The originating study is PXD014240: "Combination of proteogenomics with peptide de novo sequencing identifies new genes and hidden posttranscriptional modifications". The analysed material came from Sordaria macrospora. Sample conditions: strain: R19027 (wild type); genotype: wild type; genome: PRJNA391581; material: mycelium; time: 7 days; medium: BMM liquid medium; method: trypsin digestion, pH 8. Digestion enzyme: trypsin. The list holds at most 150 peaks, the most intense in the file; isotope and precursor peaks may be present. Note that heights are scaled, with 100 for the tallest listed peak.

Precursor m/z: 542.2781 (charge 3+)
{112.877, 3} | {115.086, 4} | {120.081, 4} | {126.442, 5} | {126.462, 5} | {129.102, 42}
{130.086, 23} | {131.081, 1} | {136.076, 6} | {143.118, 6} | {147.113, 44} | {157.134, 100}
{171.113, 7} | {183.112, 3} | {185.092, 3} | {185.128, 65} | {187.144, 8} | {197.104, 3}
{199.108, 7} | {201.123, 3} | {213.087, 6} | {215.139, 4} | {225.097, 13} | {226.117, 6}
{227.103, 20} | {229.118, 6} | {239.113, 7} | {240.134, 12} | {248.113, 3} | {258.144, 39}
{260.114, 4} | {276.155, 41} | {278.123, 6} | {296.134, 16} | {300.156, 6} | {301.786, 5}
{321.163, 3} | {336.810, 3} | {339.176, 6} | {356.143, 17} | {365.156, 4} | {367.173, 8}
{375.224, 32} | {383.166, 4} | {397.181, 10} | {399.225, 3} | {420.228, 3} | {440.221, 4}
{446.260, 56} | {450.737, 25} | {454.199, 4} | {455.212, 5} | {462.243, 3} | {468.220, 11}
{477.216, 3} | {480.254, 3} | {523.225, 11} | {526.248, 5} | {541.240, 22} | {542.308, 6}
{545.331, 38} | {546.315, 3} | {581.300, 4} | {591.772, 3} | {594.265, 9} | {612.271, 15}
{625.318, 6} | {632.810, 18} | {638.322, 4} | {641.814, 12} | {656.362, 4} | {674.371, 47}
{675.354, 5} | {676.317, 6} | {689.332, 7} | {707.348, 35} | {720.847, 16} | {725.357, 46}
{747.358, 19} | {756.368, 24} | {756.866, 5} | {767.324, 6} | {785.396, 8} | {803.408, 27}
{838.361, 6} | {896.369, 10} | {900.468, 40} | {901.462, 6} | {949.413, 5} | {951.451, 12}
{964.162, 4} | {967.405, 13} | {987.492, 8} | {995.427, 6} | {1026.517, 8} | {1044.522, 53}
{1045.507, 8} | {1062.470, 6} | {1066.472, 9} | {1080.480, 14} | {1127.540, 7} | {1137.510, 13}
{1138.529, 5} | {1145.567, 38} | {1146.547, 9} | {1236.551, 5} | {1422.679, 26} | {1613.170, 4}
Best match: LAASHTGSPEEVAVEK
Posterior probability: 99%
Modifications: none; Calculated monoisotopic mass: 1623.8104 Da; Precursor mass error: +1.3 ppm; Share of listed intensity explained: 78%; Cleavages seen: 14 of 15; Species: Sordaria macrospora; Specificity: one end was not made by the enzyme; Order not shown by the fragments: A3-S4
Fragment matches:
a2 157.13
b2 185.13
y4 446.26
y10 1044.52
y6 674.37
b8 725.36
y1 147.11
y1-H2O 129.10
y2 276.16
y8 900.47
y2-H2O 258.14
y11 1145.57
y5 545.33
b8-H2O 707.35
y3 375.22
y7 803.41
y14-H2O 1422.68
y8²⁺ 450.74
y15²⁺ 756.37
y1-NH3 130.09
internal PE 227.10
y15-H2O²⁺ 747.36
y12-H2O²⁺ 632.81
internal PEE 356.14
y14²⁺ 720.85
internal ASH 296.13
b11 1080.48
internal SH 225.10
b10 951.45
y12²⁺ 641.81
internal ASHT 397.18
y7-H2O 785.40
internal AASH 367.17
y10-H2O 1026.52
y9 987.49
internal PE-CO 199.11
internal HT 239.11
internal VA 171.11
internal EVA 300.16
internal PEEVAV 625.32
internal VA-CO 143.12
internal ASH-H2O 278.12
y13-H2O²⁺ 676.32
b11-H2O 1062.47
internal EV 229.12
internal PEEV 455.21
internal PEEVA 526.25
y15²⁺ 13C 756.87
internal SHTG 383.17
y6-H2O 656.36
b7 638.32
b6 581.30
b5-H2O 462.24
b5 480.25
internal SP 185.09
internal SH-CO 197.10
internal EVAV 399.23
internal EV-CO 201.12